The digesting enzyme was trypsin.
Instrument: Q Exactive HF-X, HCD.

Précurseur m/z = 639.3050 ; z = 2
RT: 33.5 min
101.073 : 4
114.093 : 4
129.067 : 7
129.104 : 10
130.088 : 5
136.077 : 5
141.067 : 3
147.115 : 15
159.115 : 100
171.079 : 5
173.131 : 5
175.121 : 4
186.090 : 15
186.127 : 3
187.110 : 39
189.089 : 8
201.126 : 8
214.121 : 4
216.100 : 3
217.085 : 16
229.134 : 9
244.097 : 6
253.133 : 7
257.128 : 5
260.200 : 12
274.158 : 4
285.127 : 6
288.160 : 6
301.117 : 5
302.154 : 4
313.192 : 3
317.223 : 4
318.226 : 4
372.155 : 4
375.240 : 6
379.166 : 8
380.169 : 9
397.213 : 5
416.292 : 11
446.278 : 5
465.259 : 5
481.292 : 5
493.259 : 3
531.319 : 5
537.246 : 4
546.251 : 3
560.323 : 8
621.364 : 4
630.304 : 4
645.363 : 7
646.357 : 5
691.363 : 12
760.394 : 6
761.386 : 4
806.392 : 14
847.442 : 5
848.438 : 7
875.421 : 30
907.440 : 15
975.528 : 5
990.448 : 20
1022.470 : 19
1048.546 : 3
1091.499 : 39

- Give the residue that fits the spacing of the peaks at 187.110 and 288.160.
  A gap of 101.050 fits threonine (T), residue mass 101.048.

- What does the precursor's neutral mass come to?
  Result 1276.595 Da; calc: (m/z − 1.00728) × 2.

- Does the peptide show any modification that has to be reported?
  The answer is yes: deamidation on N5.

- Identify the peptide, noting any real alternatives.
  {"SVTDN(deam)DNDGVLK": "highly likely", "SVTDNDN(deam)DGVLK": "less likely"}
Localization is not certain.

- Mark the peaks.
  a(2) at 159.115; b(2) at 187.110; y(10) at 1091.499; y(8) at 875.421; y(9) at 990.448; int TD at 217.085; y(1) at 147.115; y(2) at 260.200; y(4) at 416.292; y(1)-H2O at 129.104; int VT at 201.126; int TD-CO at 189.089; y(6) at 645.363; y(7) at 760.394; b(3) at 288.160; y(1)-NH3 at 130.088; y(5) at 531.319; int VT-CO at 173.131; p-H2O 2+ at 630.304; y(10)-H2O 2+ at 537.246; y(10) 2+ at 546.251

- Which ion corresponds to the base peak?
  It is a(2) at m/z 159.115: the first 2 residues (SV), charge 1+, minus CO.

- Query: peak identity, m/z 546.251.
  m/z 546.251 is identified as y(10) 2+, representing the last 10 residues (TDNDNDGVLK), charge 2+.

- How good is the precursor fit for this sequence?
  Using the theoretical m/z of 639.2964, one obtains an error of +13.4 ppm.

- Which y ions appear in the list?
  y1, y2, y4, y5, y6, y7, y8, y9 and y10.